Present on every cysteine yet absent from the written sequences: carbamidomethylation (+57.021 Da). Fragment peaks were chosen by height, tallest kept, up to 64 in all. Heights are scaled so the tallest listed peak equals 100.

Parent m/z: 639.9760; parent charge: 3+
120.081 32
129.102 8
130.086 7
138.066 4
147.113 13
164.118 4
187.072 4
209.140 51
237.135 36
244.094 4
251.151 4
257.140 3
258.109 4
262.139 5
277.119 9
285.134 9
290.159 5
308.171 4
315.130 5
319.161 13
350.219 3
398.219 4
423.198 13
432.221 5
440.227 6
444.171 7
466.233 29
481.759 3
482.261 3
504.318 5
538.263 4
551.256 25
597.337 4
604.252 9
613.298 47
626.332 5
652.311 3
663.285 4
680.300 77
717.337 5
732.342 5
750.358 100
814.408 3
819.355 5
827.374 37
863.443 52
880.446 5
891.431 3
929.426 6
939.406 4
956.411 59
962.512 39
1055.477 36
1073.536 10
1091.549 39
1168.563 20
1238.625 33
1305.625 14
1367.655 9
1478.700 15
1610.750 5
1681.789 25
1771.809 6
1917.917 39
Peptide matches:
- HVADQEFEVIHFFGDK, very strong, 99%
PTMs: none
Monoisotopic mass: 1916.9057 Da
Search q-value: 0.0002
From protein: Phosphomannomutase (LOC113508098, A0A7E5X131)
Protein positions: 197-212
Species: Trichoplusia ni
Peak identities: 147.113 [y1], 262.139 [y2], 319.161 [y3], 466.233 [y4], 613.298 [y5], 750.358 [y6], 863.443 [y7], 432.221 [y7²⁺], 962.512 [y8], 481.759 [y8²⁺], 1091.549 [y9], 1238.625 [y10], 1367.655 [y11], 1610.750 [y13], 1681.789 [y14], 237.135 [b2], 308.171 [b3], 423.198 [b4], 551.256 [b5], 680.300 [b6], 827.374 [b7], 956.411 [b8], 1055.477 [b9], 1168.563 [b10], 1305.625 [b11], 1771.809 [b15], 129.102 [y1-H2O], 130.086 [y1-NH3], 732.342 [y6-H2O], 1073.536 [y9-H2O], 1478.700 [y12-NH3], 290.159 [b3-H2O], 209.140 [a2], 1917.917 [precursor], 187.072 [int AD], 244.094 [int DQ], 251.151 [int IH], 257.140 [int HF-CO], 258.109 [int QE], 277.119 [int EF], 285.134 [int HF], 315.130 [int ADQ], 350.219 [int VIH], 398.219 [int IHF], 444.171 [int ADQE], 120.081 [immonium F], 482.261 [y8²⁺ 13C]

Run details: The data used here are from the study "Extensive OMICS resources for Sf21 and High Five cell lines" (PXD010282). Species in the dataset: Spodoptera frugiperda and Trichoplusia ni. Sample conditions: strain: High Five; material: cells; extract: tryptic peptides, high pH reversed-phase prefractionated; method: MaxQuant Andromeda peak list, HCD FTMS. Digestion: trypsin. Multiply charged fragments may be listed at their singly charged m/z, since the data were charge-deconvoluted.